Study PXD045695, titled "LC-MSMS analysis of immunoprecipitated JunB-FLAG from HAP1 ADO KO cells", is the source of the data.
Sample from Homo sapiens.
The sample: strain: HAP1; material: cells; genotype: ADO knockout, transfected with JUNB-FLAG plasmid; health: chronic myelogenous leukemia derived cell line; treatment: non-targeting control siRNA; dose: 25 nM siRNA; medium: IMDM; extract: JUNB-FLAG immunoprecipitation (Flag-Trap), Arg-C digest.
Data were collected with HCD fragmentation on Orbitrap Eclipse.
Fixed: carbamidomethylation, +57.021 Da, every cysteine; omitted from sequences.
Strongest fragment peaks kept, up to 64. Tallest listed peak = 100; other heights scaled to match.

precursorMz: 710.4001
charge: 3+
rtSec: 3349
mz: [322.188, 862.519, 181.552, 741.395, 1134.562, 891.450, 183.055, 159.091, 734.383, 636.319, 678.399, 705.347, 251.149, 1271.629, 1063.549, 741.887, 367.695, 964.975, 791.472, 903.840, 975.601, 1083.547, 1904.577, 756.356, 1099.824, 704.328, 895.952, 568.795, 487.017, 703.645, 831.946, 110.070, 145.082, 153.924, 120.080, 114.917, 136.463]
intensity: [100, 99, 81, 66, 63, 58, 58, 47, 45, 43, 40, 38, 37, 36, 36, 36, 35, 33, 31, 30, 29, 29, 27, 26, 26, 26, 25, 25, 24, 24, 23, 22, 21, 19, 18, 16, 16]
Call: LHNKPTFSQTIALLNIYR
P(correct): 90%
PTMs: none; Monoisotopic mass: 2128.1793 Da; Mass error: -0.4 ppm; Intensity explained: 21%; Bond coverage: 5 of 17; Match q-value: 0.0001; Source protein: Splicing factor U2AF 35 kDa subunit (U2AF1, Q01081); Position in protein: 36-53; Protein's organism: Homo sapiens; Observed mass: 2128.178 Da
Ion assignments: y5 (678.399), y6 +L (791.472), y7 +A (862.519), y8 +I (975.601), b2 +LH (251.149), b10-H2O(2+) (568.795), imm. H (110.070), imm. F (120.080)